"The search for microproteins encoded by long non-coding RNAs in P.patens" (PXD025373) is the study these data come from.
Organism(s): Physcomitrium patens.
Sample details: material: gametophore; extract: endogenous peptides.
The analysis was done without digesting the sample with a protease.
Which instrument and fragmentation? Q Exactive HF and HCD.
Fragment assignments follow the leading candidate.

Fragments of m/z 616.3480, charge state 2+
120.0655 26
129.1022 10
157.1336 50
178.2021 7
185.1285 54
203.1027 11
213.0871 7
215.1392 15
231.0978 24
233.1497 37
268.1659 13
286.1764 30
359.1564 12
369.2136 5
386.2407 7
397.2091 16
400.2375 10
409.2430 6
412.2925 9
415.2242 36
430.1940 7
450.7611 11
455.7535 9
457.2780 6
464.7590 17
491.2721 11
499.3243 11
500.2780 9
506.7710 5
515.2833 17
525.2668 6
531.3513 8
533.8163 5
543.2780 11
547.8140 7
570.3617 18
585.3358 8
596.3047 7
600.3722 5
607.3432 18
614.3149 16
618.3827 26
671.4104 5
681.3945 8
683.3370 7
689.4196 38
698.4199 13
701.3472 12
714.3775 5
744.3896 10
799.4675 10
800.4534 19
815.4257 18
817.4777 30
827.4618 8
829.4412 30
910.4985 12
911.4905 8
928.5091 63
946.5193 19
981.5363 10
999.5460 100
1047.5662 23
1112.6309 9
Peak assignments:
y1	120.0655
a2	157.1336
b2	185.1285
int. TE-CO	203.1027
int. TE-H2O	213.0871
y2-H2O	215.1392
int. TE	231.0978
y2	233.1497
b3-H2O	268.1659
b3	286.1764
int. TEQ	359.1564
int. ASKV	386.2407
b4-H2O	397.2091
y8-H2O(2+)	400.2375
y8(2+)	409.2430
int. KVAL	412.2925
int. TEQA	430.1940
b9-H2O(2+)	455.7535
b9(2+)	464.7590
b10-H2O(2+)	491.2721
b10(2+)	500.2780
y10-H2O(2+)	515.2833
b5-H2O	525.2668
y5	531.3513
b5	543.2780
b11-H2O(2+)	547.8140
b6-H2O	596.3047
y6-H2O	600.3722
precursor-H2O(2+)	607.3432
b6	614.3149
y6	618.3827
y7-H2O	671.4104
b7-H2O	683.3370
y7	689.4196
b7	701.3472
y8-H2O	799.4675
y8-NH3	800.4534
y8	817.4777
b8	829.4412
b9-H2O	910.4985
b9-NH3	911.4905
b9	928.5091
y9	946.5193
b10-H2O	981.5363
b10	999.5460
y10	1047.5662
b11	1112.6309
Proposed sequence: ALTEQASKVALT - 0.99
Molecular formula: C53H94N14O19
Monoisotopic mass: 1230.6820 Da
Precursor mass error: -0.4 ppm
Cleavages seen: 10 of 11
Order not fixed by the main ion series: A1-L2